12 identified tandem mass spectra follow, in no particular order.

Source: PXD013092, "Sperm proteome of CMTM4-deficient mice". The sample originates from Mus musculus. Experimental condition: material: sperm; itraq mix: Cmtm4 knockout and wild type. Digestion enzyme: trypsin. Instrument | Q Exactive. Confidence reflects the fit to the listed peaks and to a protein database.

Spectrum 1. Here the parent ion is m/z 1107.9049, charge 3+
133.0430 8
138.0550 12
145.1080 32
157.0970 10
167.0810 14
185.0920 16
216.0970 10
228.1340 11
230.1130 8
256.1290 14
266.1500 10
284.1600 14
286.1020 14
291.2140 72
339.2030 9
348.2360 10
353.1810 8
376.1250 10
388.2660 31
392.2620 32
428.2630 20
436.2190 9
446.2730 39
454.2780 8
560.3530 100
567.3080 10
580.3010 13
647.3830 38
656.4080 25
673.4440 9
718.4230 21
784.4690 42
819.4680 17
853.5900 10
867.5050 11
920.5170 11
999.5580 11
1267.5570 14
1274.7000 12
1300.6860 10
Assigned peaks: 291.2140 [y1 +K(itraq4)], 392.2620 [y2 +T], 560.3530 [y4 +PA], 647.3830 [y5 +S], 718.4230 [y6 +A], 819.4680 [y7 +T], 920.5170 [y8 +T], 1274.7000 [y12], 446.2730 [b3 +(itraq4)-LST], 656.4080 [b5 +PL], 784.4690 [b6 +Q], 999.5580 [b8 +TN], 428.2630 [b3-18], 867.5050 [b7-18], 157.0970 [int. SP-28], 167.0810 [int. SP-18], 185.0920 [int. SP], 216.0970 [int. TN], 228.1340 [int. VQ], 230.1130 [int. QT], 256.1290 [int. ASP], 266.1500 [int. PSV-18], 284.1600 [int. PSV], 339.2030 [int. PLQ], 376.1250 [int. TNC(cam)], 133.0430 [imm. C(cam)], 145.1080 [tag ion]
Candidate: (itraq4)-LSTPLQTNC(cam)TASESVVQSPSVATTASPATK(itraq4) (confidence 0.90)
Modified residues: an iTRAQ 4-plex tag on the N-terminus, carbamidomethylation on C9 and an iTRAQ 4-plex tag on K30
Monoisotopic mass: 3320.7013 Da
Error: -2.5 ppm
Backbone bonds with an ion: 12 of 29
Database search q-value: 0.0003
Protein: Aminoacyl tRNA synthase complex-interacting multifunctional protein 1 (Aimp1, P31230)
Protein's organism: Mus musculus
Precursor neutral mass: 3320.693 Da

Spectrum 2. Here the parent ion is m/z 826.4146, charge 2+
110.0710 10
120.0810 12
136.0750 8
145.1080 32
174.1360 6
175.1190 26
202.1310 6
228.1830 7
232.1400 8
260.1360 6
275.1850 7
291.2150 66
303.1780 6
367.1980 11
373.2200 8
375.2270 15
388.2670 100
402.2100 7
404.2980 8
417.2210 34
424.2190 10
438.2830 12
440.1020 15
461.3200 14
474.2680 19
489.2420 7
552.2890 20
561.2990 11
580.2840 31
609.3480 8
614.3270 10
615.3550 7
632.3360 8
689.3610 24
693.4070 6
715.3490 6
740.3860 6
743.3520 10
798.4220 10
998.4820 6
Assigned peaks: 291.2150 [y1 +K(itraq4)], 388.2670 [y2 +P], 693.4070 [y5 +TGF], 202.1310 [b1 +(itraq4)-G], 303.1780 [b2 +T], 417.2210 [b3 +N], 580.2840 [b4 +Y], 743.3520 [b5 +Y], 174.1360 [a1], 275.1850 [a2], 552.2890 [a4], 715.3490 [a5], 120.0810 [imm. F], 136.0750 [imm. Y], 145.1080 [tag ion]
Candidate: (itraq4)-GTNYYSETGFPK(itraq4) (confidence 0.99)
Modified residues: an iTRAQ 4-plex tag on the N-terminus and an iTRAQ 4-plex tag on K12
Monoisotopic mass: 1650.8133 Da
Error: +0.8 ppm
Backbone bonds with an ion: 8 of 11
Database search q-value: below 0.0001
Protein: Tetraspanin-6 (Tspan6, O70401)
Protein's organism: Mus musculus
Precursor neutral mass: 1650.815 Da

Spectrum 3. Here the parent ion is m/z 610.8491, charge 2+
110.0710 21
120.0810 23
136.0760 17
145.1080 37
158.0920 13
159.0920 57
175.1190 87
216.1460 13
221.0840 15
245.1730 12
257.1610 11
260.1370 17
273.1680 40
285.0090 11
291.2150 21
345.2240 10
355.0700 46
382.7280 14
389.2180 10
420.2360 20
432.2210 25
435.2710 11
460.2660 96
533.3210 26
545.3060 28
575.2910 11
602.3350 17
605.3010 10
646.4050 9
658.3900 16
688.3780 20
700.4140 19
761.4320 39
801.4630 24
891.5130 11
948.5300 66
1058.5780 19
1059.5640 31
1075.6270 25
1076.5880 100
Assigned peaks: 175.1190 [y1 +R], 460.2660 [y3 +WV], 575.2910 [y4 +D], 688.3780 [y5 +I], 801.4630 [y6 +L], 948.5300 [y7 +F], 273.1680 [b1 +(itraq4)-Q], 420.2360 [b2 +F], 533.3210 [b3 +L], 646.4050 [b4 +I], 761.4320 [b5 +D], 158.0920 [y1-17], 257.1610 [y2-17], 245.1730 [a1], 602.3350 [precursor-17^2+], 120.0810 [imm. F], 159.0920 [imm. W], 145.1080 [tag ion]
Candidate: (itraq4)-QFLIDWVR (confidence 0.99)
Modified residues: an iTRAQ 4-plex tag on the N-terminus
Monoisotopic mass: 1219.6835 Da
Error: +0.1 ppm
Backbone bonds with an ion: 6 of 7
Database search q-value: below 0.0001
Protein: ATP-dependent RNA helicase DHX29 (Dhx29, Q6PGC1)
Protein's organism: Mus musculus
Precursor neutral mass: 1219.684 Da

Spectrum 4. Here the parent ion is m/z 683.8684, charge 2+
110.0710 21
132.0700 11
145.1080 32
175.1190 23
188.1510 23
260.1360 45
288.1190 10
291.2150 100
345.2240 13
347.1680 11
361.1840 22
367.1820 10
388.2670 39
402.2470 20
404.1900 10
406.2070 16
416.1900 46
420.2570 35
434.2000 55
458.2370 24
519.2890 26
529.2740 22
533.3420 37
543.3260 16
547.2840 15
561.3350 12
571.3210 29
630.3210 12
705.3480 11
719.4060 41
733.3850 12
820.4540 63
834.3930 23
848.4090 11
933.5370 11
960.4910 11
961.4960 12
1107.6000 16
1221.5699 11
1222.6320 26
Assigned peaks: 291.2150 [y1 +K(itraq4)], 420.2570 [y2 +E], 533.3420 [y3 +L], 719.4060 [y5 +GE], 820.4540 [y6 +T], 933.5370 [y7 +I], 1107.6000 [y9 +SS], 260.1360 [b1 +(itraq4)-D], 347.1680 [b2 +S], 434.2000 [b3 +S], 547.2840 [b4 +I], 705.3480 [b6 +TG], 834.3930 [b7 +E], 402.2470 [y2-18], 416.1900 [b3-18], 529.2740 [b4-18], 630.3210 [b5-18], 406.2070 [a3], 519.2890 [a4], 288.1190 [int. TGE], 145.1080 [tag ion]
Candidate: (itraq4)-DSSITGELEK(itraq4) (confidence 0.99)
Modified residues: an iTRAQ 4-plex tag on the N-terminus and an iTRAQ 4-plex tag on K10
Monoisotopic mass: 1365.7231 Da
Error: -0.6 ppm
Backbone bonds with an ion: 9 of 9
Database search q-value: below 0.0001
Protein: Myosin-11 (Myh11, O08638)
Protein's organism: Mus musculus
Precursor neutral mass: 1365.722 Da

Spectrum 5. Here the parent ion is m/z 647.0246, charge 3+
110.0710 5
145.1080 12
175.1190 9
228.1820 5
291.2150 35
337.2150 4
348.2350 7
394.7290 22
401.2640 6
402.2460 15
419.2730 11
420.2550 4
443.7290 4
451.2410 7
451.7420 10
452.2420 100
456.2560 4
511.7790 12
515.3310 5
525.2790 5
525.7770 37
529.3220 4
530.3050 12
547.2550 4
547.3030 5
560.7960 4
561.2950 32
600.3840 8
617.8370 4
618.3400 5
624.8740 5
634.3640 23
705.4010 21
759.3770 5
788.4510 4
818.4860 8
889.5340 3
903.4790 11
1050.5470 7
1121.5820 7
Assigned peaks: 291.2150 [y1 +K(itraq4)], 419.2730 [y2 +Q], 634.3640 [y4 +SQ], 705.4010 [y5 +A], 818.4860 [y6 +L], 337.2150 [b3^2+ +(itraq4)-QK(itraq4)Q], 788.4510 [b4 +D], 394.7290 [b4^2+], 903.4790 [b5 +D], 452.2420 [b5^2+], 1050.5470 [b6 +F], 525.7770 [b6^2+], 1121.5820 [b7 +A], 561.2950 [b7^2+], 617.8370 [b8^2+ +L], 401.2640 [y2-18], 402.2460 [y2-17], 529.3220 [y3-18], 530.3050 [y3-17], 443.7290 [b5-17^2+], 145.1080 [tag ion], 618.3400 [b8^2+ isotope]
Candidate: (itraq4)-QK(itraq4)QDDFALASQQK(itraq4) (confidence 0.99)
Modified residues: an iTRAQ 4-plex tag on the N-terminus, an iTRAQ 4-plex tag on K2 and an iTRAQ 4-plex tag on K13
Monoisotopic mass: 1938.0536 Da
Error: -0.8 ppm
Backbone bonds with an ion: 9 of 12
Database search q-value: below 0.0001
Protein: 3-ketoacyl-CoA thiolase A, peroxisomal (Acaa1a, Q921H8)
Protein's organism: Mus musculus
Precursor neutral mass: 1938.052 Da

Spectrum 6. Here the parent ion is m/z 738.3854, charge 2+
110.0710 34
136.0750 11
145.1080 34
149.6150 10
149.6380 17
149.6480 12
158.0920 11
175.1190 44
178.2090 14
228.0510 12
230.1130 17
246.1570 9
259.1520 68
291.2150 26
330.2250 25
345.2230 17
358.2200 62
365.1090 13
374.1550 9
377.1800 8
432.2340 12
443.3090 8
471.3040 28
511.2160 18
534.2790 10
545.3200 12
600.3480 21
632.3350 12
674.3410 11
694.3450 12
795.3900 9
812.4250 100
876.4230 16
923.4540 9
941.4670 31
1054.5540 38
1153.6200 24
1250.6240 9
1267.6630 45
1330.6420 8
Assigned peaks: 175.1190 [y1 +R], 345.2230 [y3 +GL], 632.3350 [y6 +ASE], 876.4230 [y8 +PM(ox)], 259.1520 [b1 +(itraq4)-N], 358.2200 [b2 +V], 471.3040 [b3 +I], 600.3480 [b4 +E], 158.0920 [y1-17], 812.4250 [y8-64], 941.4670 [y9-64], 1054.5540 [y10-64], 1153.6200 [y11-64], 330.2250 [a2], 443.3090 [a3], 145.1080 [tag ion]
Candidate: (itraq4)-NVIEPM(ox)ASEGLR (confidence 0.99)
Modified residues: an iTRAQ 4-plex tag on the N-terminus and oxidation on M6
Monoisotopic mass: 1474.7572 Da
Error: -0.6 ppm
Backbone bonds with an ion: 7 of 11
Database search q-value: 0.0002
Protein: Plasma membrane calcium-transporting ATPase 4 (Atp2b4, Q6Q477)
Protein's organism: Mus musculus
Precursor neutral mass: 1474.756 Da

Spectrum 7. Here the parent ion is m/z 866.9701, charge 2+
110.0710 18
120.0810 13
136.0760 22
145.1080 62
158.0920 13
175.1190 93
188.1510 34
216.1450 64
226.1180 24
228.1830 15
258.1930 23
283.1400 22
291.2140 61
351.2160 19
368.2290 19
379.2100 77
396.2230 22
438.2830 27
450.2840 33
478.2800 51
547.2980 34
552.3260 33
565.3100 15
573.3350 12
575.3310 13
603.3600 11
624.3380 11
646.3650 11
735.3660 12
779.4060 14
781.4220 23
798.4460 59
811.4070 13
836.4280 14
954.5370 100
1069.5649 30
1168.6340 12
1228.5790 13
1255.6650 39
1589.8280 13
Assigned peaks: 175.1190 [y1 +R], 573.3350 [y5], 798.4460 [y7 +PQ], 954.5370 [y9 +GV], 1069.5649 [y10 +D], 1168.6340 [y11 +V], 1255.6650 [y12 +S], 216.1450 [b1 +(itraq4)-A], 379.2100 [b2 +Y], 478.2800 [b3 +V], 565.3100 [b4 +S], 779.4060 [b6 +VD], 836.4280 [b7 +G], 158.0920 [y1-17], 781.4220 [y7-17], 547.2980 [b4-18], 646.3650 [b5-18], 188.1510 [a1], 351.2160 [a2], 450.2840 [a3], 226.1180 [int. PQ], 283.1400 [int. PQG], 396.2230 [int. PQGI], 624.3380 [int. PQGILD], 136.0760 [imm. Y], 145.1080 [tag ion]
Candidate: (itraq4)-AYVSVDGVPQGILDR (confidence 0.99)
Modified residues: an iTRAQ 4-plex tag on the N-terminus
Monoisotopic mass: 1731.9277 Da
Error: -1.2 ppm
Backbone bonds with an ion: 10 of 14
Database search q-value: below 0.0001
Precursor neutral mass: 1731.926 Da

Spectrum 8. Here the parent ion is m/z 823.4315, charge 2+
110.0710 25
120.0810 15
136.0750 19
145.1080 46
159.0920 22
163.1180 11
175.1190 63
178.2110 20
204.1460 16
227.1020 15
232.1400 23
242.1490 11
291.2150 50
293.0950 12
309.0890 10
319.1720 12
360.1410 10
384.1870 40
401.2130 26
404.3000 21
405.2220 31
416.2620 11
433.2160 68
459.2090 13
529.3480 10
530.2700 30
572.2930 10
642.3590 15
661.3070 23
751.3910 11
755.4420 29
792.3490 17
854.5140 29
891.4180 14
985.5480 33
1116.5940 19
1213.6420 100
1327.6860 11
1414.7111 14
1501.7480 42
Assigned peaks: 175.1190 [y1 +R], 401.2130 [y3 +PE], 642.3590 [y5 +QL], 755.4420 [y6 +L], 854.5140 [y7 +V], 985.5480 [y8 +M], 1116.5940 [y9 +M], 1213.6420 [y10 +P], 1327.6860 [y11 +N], 1414.7111 [y12 +S], 232.1400 [b1 +(itraq4)-S], 319.1720 [b2 +S], 433.2160 [b3 +N], 530.2700 [b4 +P], 661.3070 [b5 +M], 792.3490 [b6 +M], 891.4180 [b7 +V], 384.1870 [y3-17], 204.1460 [a1], 405.2220 [a3], 227.1020 [int. PE], 242.1490 [int. LQ], 360.1410 [int. PMM], 459.2090 [int. PMMV], 572.2930 [int. PMMVL], 145.1080 [tag ion]
Candidate: (itraq4)-SSNPMMVLQLPER (confidence 0.99)
Modified residues: an iTRAQ 4-plex tag on the N-terminus
Monoisotopic mass: 1644.8449 Da
Error: +2.1 ppm
Backbone bonds with an ion: 10 of 12
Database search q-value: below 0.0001
Precursor neutral mass: 1644.848 Da

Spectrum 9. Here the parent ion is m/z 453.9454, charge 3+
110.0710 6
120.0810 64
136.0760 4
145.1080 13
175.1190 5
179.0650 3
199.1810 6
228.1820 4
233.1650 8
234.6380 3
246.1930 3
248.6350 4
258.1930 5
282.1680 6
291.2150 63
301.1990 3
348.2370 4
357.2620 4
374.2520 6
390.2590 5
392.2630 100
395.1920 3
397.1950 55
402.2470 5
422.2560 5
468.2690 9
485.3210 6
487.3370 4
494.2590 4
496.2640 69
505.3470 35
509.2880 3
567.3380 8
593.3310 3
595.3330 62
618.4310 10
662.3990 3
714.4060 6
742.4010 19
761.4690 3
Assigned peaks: 291.2150 [y1 +K(itraq4)], 392.2630 [y2 +T], 505.3470 [y3 +I], 618.4310 [y4 +L], 282.1680 [b1 +(itraq4)-H], 397.1950 [b2 +D], 496.2640 [b3 +V], 248.6350 [b3^2+], 595.3330 [b4 +V], 742.4010 [b5 +F], 374.2520 [y2-18], 487.3370 [y3-18], 468.2690 [a3], 567.3380 [a4], 714.4060 [a5], 110.0710 [imm. H], 120.0810 [imm. F], 145.1080 [tag ion]
Candidate: (itraq4)-HDVVFLITK(itraq4) (confidence 0.99)
Modified residues: an iTRAQ 4-plex tag on the N-terminus and an iTRAQ 4-plex tag on K9
Monoisotopic mass: 1358.8166 Da
Error: -1.6 ppm
Backbone bonds with an ion: 8 of 8
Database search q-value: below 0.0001
Precursor neutral mass: 1358.814 Da

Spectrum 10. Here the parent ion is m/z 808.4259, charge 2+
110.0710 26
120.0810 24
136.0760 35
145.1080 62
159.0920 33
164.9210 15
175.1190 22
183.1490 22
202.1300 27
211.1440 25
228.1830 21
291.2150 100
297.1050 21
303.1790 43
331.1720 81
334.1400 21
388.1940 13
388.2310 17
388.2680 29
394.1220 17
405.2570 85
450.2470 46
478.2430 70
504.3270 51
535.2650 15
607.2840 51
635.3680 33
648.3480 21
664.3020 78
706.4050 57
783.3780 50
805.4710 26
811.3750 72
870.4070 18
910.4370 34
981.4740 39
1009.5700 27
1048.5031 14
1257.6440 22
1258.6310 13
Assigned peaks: 291.2150 [y1 +K(itraq4)], 405.2570 [y2 +N], 504.3270 [y3 +V], 635.3680 [y4 +M], 706.4050 [y5 +A], 805.4710 [y6 +V], 1009.5700 [y8 +GF], 202.1300 [b1 +(itraq4)-G], 331.1720 [b2 +E], 478.2430 [b3 +F], 607.2840 [b4 +E], 664.3020 [b5 +G], 811.3750 [b6 +F], 910.4370 [b7 +V], 981.4740 [b8 +A], 388.2310 [y2-17], 303.1790 [a2], 450.2470 [a3], 783.3780 [a6], 334.1400 [int. FEG], 120.0810 [imm. F], 145.1080 [tag ion]
Candidate: (itraq4)-GEFEGFVAMVNK(itraq4) (confidence 0.99)
Modified residues: an iTRAQ 4-plex tag on the N-terminus and an iTRAQ 4-plex tag on K12
Monoisotopic mass: 1614.8319 Da
Error: +3.3 ppm
Backbone bonds with an ion: 11 of 11
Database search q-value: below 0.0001
Precursor neutral mass: 1614.837 Da

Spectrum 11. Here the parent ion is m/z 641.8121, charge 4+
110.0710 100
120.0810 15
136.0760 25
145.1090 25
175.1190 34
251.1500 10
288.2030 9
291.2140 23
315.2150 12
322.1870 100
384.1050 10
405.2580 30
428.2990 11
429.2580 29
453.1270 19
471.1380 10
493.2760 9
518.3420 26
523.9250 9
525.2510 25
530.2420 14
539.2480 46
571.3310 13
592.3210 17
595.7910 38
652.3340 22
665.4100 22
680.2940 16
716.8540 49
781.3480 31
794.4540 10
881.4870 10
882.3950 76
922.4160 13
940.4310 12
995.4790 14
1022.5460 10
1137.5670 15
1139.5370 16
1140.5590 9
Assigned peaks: 175.1190 [y1 +R], 322.1870 [y2 +F], 680.2940 [y5 +NED], 781.3480 [y6 +T], 882.3950 [y7 +T], 995.4790 [y8 +I], 315.2150 [b2 +(itraq4)-VA], 429.2580 [b3 +N], 592.3210 [b4 +Y], 940.4310 [b7 +C(cam)ST], 539.2480 [b8^2+ +H], 595.7910 [b9^2+ +L], 652.3340 [b10^2+ +L], 716.8540 [b11^2+ +E], 523.9250 [b12^3+ +H], 922.4160 [b7-18], 530.2420 [b8-18^2+], 251.1500 [int. HL], 493.2760 [int. HLLE], 110.0710 [imm. H], 120.0810 [imm. F], 136.0760 [imm. Y], 145.1090 [tag ion]
Candidate: (itraq4)-VANYC(cam)STHLLEHITTNEDFR (confidence 0.99)
Modified residues: an iTRAQ 4-plex tag on the N-terminus and carbamidomethylation on C5
Monoisotopic mass: 2563.2247 Da
Error: -2.1 ppm
Backbone bonds with an ion: 14 of 19
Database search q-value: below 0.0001
Protein: Protein phosphatase 1B (Ppm1b, P36993)
Protein's organism: Mus musculus
Precursor neutral mass: 2563.219 Da

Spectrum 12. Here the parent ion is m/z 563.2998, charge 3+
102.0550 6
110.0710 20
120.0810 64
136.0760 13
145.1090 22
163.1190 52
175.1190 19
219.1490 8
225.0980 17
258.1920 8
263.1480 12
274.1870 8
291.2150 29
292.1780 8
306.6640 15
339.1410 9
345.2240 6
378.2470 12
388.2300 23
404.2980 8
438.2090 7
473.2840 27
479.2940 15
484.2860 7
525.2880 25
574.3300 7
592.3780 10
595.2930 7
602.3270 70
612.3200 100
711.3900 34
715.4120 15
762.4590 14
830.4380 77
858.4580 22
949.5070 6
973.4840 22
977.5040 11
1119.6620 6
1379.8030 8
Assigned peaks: 175.1190 [y1 +R], 274.1870 [y2 +V], 388.2300 [y3 +N], 525.2880 [y4 +H], 263.1480 [y4^2+], 612.3200 [y5 +S], 306.6640 [y5^2+], 711.3900 [y6 +V], 858.4580 [y7 +F], 973.4840 [y8 +D], 258.1920 [b1 +(itraq4)-L], 345.2240 [b2 +S], 473.2840 [b3 +Q], 602.3270 [b4 +E], 715.4120 [b5 +L], 830.4380 [b6 +D], 977.5040 [b7 +F], 595.2930 [y5-17], 574.3300 [a4], 949.5070 [a7], 225.0980 [int. SH], 339.1410 [int. SHN], 438.2090 [int. VSHN], 102.0550 [imm. E], 110.0710 [imm. H], 120.0810 [imm. F], 145.1090 [tag ion]
Candidate: (itraq4)-LSQELDFVSHNVR (confidence 0.99)
Modified residues: an iTRAQ 4-plex tag on the N-terminus
Monoisotopic mass: 1686.8811 Da
Error: -2.1 ppm
Backbone bonds with an ion: 12 of 12
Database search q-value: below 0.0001
Protein: Nucleobindin-1 (Nucb1, Q02819)
Protein's organism: Mus musculus
Precursor neutral mass: 1686.878 Da